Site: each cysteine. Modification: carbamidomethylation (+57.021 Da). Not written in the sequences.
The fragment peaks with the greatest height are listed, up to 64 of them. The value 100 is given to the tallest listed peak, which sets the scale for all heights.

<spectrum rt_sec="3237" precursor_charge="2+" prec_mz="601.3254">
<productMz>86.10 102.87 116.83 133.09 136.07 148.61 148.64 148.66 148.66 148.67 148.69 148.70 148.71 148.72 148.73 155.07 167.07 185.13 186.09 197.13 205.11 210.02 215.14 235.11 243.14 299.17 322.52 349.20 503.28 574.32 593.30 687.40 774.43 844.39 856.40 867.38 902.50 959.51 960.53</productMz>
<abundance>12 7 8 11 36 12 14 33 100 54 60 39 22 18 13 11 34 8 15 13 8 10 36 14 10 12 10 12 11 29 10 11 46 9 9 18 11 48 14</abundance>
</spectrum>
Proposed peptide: ELGQSLAQEVK (0.99)
Chemical formula: C51H88N14O19
Mass error: +1.0 ppm
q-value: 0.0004
Taxon: Homo sapiens
Order not fixed by the main ion series: E1-L2, Q8-K11
Fragment matches: 503.28: y4 | 574.32: y5 | 687.40: y6 | 774.43: y7 | 902.50: y8 | 959.51: y9 | 243.14: b2 | 215.14: a2 | 86.10: imm. L/I

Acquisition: Sample organism: Homo sapiens. Recorded for this sample: strain: HEK293T; material: cells; genotype: overexpression of FLAG-tagged LARS; extract: anti-FLAG affinity purification, in-gel digest of LARS band. Digest: trypsin. Run on Orbitrap Eclipse.